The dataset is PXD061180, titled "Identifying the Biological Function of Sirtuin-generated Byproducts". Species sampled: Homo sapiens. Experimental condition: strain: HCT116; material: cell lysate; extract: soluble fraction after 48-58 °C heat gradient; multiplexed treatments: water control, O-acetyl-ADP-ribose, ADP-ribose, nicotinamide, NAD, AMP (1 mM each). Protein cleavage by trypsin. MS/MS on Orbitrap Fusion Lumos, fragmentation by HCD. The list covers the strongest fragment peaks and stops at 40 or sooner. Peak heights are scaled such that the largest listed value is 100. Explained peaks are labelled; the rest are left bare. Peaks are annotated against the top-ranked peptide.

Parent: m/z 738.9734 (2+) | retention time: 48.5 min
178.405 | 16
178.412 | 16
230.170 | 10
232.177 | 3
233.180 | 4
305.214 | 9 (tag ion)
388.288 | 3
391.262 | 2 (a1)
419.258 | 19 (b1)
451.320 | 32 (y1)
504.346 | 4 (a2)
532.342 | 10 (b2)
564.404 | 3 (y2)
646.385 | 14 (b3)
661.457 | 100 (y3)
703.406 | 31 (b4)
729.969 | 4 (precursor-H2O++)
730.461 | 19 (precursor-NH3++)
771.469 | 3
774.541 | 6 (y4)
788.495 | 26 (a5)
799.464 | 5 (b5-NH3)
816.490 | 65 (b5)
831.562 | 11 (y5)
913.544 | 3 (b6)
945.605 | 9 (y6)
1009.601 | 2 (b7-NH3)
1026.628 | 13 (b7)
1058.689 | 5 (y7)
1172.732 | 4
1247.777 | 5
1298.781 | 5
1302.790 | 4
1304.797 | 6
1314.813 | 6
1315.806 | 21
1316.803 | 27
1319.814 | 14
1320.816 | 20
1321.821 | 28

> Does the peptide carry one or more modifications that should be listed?
Yes, modified as follows: a TMTpro tag on the N-terminus and a TMTpro tag on K8.

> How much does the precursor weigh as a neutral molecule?
1475.932 Da, calculated as (m/z − 1.00728) × 2.

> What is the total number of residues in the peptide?
Length: 8 residues.

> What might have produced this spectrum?
[TMTpro]-NLNGLPIK[TMTpro]
Conf.: almost certain, 99%
Runners-up: nothing close

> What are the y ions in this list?
y1, y2, y3, y4, y5, y6 and y7.

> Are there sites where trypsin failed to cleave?
None.